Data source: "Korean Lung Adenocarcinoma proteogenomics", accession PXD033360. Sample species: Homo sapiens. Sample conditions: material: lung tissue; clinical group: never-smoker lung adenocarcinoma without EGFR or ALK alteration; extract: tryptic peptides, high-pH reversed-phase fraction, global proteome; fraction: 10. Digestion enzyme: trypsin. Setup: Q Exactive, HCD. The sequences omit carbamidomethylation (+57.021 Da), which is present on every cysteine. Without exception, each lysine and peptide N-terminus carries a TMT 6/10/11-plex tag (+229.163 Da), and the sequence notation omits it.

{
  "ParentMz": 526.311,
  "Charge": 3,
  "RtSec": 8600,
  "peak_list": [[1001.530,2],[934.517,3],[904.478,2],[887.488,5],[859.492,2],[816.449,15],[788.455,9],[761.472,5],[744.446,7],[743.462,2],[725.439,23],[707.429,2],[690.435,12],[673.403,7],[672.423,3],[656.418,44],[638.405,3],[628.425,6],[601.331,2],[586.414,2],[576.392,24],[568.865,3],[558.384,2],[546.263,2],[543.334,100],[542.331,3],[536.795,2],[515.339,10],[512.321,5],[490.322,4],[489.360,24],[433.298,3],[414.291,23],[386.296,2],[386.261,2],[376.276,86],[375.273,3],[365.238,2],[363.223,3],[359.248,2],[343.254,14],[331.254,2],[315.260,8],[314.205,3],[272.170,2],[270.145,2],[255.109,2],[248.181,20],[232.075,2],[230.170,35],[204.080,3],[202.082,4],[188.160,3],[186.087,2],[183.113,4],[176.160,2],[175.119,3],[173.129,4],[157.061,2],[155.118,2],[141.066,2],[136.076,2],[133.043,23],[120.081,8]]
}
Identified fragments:
- 376.28: y1
- 489.36: y2
- 576.39: y3
- 690.44: y4
- 761.47: y5
- 343.25: b1
- 414.29: b2
- 543.33: b3
- 656.42: b4
- 816.45: b5
- 887.49: b6
- 1001.53: b7
- 359.25: y1-17
- 558.38: y3-18
- 672.42: y4-18
- 673.40: y4-17
- 743.46: y5-18
- 744.45: y5-17
- 904.48: y6-17
- 638.41: b4-18
- 315.26: a1
- 386.30: a2
- 515.34: a3
- 628.43: a4
- 788.46: a5
- 859.49: a6
- 186.09: int. AN
- 202.08: int. NS
- 204.08: int. CA-28
- 232.08: int. CA
- 133.04: imm C(cam)
- 230.17: cleaved tag
Suggested sequence: IAELCANSIK (firm, 99%)
Modified residues: only the fixed ones
Chemical formula: C63[13C]8H123N15[15N]2O20S
Calculated mass: 1575.9060 Da
Bonds covered: 9 of 9
From protein: Desmoplakin (DSP, P15924)
Protein positions: 950-959
Species: Homo sapiens
Order taken from the database: none